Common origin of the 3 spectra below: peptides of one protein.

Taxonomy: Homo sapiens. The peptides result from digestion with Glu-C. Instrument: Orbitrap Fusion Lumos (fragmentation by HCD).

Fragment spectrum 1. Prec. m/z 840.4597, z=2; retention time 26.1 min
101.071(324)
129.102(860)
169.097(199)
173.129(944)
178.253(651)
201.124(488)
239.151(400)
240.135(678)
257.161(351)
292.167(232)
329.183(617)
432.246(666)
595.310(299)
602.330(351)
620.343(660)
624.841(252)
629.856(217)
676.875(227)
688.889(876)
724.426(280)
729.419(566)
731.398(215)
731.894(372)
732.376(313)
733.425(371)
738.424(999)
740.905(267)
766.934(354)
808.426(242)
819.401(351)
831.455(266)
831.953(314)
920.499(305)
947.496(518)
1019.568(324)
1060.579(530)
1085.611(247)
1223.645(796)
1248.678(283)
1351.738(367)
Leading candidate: SIQKYIKSHYKVGE
Match probability: 99%
Interpreted peaks:
* 101.07 = immonium Q
* 173.13 = a2+
* 201.12 = b2+
* 257.16 = int. QK
* 292.17 = int. KY
* 329.18 = b3+
* 432.25 = y4+
* 595.31 = y5+
* 602.33 = b5-H2O+
* 620.34 = b5+
* 624.84 = b10++
* 688.89 = b11++
* 729.42 = b12-H2O++
* 731.40 = y12-H2O++
* 731.89 = y12-NH3++
* 732.38 = y6+
* 733.43 = b6+
* 738.42 = b12++
* 766.93 = b13++
* 819.40 = y7+
* 831.46 = precursor-H2O++
* 831.95 = precursor-NH3++
* 947.50 = y8+
* 1060.58 = y9+
* 1085.61 = b9+
* 1223.65 = y10+
* 1248.68 = b10+
* 1351.74 = y11+

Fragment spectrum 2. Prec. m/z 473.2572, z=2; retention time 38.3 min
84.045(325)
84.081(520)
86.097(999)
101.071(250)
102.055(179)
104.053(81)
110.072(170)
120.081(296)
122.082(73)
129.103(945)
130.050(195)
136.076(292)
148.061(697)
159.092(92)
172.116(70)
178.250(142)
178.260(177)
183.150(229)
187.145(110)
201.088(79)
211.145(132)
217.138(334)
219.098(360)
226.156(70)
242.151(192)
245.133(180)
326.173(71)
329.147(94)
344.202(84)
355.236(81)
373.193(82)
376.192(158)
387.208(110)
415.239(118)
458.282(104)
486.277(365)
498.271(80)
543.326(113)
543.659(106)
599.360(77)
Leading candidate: MIVAAIQAE
Match probability: 99%
Interpreted peaks:
* 84.05 = immonium E-H2O
* 86.10 = immonium L/I
* 101.07 = immonium Q
* 102.06 = immonium E
* 104.05 = immonium M
* 130.05 = y1-H2O+
* 148.06 = y1+
* 201.09 = y2-H2O+
* 217.14 = a2+
* 219.10 = y2+
* 242.15 = int. IQ
* 245.13 = b2+
* 329.15 = y3-H2O+
* 344.20 = b3+
* 355.24 = int. IVAA
* 415.24 = b4+
* 458.28 = a5+
* 486.28 = b5+
* 599.36 = b6+

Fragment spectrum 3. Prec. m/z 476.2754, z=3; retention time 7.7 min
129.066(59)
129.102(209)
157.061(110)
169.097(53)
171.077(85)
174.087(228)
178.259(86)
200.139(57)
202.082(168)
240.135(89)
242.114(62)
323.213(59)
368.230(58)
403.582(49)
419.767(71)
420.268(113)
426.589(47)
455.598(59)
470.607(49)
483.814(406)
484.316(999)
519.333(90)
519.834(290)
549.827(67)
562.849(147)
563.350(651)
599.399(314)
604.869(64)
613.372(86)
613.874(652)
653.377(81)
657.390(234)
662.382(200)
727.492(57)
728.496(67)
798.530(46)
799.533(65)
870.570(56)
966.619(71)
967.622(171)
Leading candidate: NSTSAPAAKPKRAK
Match probability: 99%
Interpreted peaks:
* 129.10 = y1-H2O+
* 174.09 = a2+
* 200.14 = y2-H2O+
* 202.08 = b2+
* 240.14 = int. APA
* 368.23 = int. PAAK
* 483.81 = y9++
* 519.33 = y10++
* 562.85 = y11++
* 599.40 = y5+
* 613.37 = y12++
* 727.49 = y6+
* 798.53 = y7+
* 966.62 = y9+

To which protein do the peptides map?
Histone H1.0 (H1-0, P07305).

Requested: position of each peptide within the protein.
NSTSAPAAKPKRAK (4-17), MIVAAIQAE (31-39), SIQKYIKSHYKVGE (49-62).

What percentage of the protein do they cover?
Covered residues: 37/194 (19%).